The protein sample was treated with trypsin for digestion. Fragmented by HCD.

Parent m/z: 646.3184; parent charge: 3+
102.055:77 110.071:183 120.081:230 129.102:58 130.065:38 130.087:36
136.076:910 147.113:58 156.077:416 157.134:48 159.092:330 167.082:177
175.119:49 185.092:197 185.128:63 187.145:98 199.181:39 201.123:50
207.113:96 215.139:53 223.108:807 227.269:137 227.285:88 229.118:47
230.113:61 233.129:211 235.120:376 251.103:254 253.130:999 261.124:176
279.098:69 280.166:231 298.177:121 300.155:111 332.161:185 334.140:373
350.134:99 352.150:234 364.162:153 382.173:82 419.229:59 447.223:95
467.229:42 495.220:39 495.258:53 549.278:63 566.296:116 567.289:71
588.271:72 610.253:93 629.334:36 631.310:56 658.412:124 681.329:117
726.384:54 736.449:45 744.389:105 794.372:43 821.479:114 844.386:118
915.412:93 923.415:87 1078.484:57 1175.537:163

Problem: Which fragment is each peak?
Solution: 102.055 (imm E) | 110.071 (imm H) | 136.076 (imm Y) | 156.077 (y_1) | 157.134 (internal-AL-CO) | 167.082 (internal-PS-H2O) | 185.092 (internal-PS) | 185.128 (internal-AL) | 187.145 (internal-TL-CO) | 201.123 (internal-SL) | 215.139 (internal-TL) | 223.108 (a_2) | 233.129 (internal-PY-CO) | 235.120 (y_2-H2O) | 251.103 (b_2) | 253.130 (y_2) | 261.124 (internal-PY) | 279.098 (internal-YD) | 280.166 (internal-LPS-H2O) | 298.177 (internal-LPS) | 300.155 (internal-DAL) | 332.161 (y_6-H2O++) | 334.140 (b_3-H2O) | 350.134 (internal-AYD) | 352.150 (b_3) | 364.162 (y_3-H2O) | 382.173 (y_3) | 447.223 (b_4-H2O) | 495.258 (y_4) | 566.296 (y_5) | 588.271 (y_10++) | 610.253 (internal-PYAYD) | 629.334 (internal-PSLPYA) | 631.310 (b_6-H2O) | 744.389 (b_7-H2O) | 844.386 (y_7) | 1078.484 (y_9) | 1175.537 (y_10)

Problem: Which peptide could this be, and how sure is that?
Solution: {"SYTLPSLPYAYDALEPH": "99%"}

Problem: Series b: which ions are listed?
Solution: b2 and b3.